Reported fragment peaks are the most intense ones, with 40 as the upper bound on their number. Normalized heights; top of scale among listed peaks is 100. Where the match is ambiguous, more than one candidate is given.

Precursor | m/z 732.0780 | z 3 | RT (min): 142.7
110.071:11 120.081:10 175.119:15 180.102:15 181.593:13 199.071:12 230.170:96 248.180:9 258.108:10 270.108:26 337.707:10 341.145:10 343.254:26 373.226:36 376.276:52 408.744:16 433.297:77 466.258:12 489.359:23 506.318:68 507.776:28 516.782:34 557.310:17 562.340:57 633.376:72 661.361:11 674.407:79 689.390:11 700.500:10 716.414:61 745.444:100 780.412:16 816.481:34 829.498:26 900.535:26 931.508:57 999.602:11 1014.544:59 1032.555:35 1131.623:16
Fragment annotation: y1 +K(tmt) = 376.28; y2 +G = 433.30; y3 +E = 562.34; y4 +A = 633.38; y5 +M(ox) = 780.41; b1 +(tmt)-L = 343.25; b2 +Y = 506.32; b4 +PA = 674.41; b5 +A = 745.44; b6 +A = 816.48; b7 +D = 931.51; b8 +T = 1032.56; b9 +V = 1131.62; y5-CH4SO = 716.41; y6-CH4SO = 829.50; y7-CH4SO = 900.54; y8-CH4SO = 999.60; b8-H2O = 1014.54; AAD internal = 258.11; intact tag = 230.17
Plausible peptides:
- (tmt)-LYPAAADTVVAIM(ox)AEGK(tmt) 99%
Elemental formula: C93[13C]8H166N20[15N]2O29S; Monoisotopic mass: 2193.2121 Da; Mass error: +0.0 ppm; Share of listed intensity explained: 75%; Bond coverage: 13 of 16; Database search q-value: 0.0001; Order taken from the database: P3-A4, V10-I12

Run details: The analysed material came from Sus scrofa domesticus. Sample details: material: lung tissue; tmt mix: control and hydrogen sulfide inhalation lung samples; fraction: fraction 4. Protein digestion was performed with trypsin. Instrument used: Orbitrap Fusion Lumos. Fragmentation used: HCD.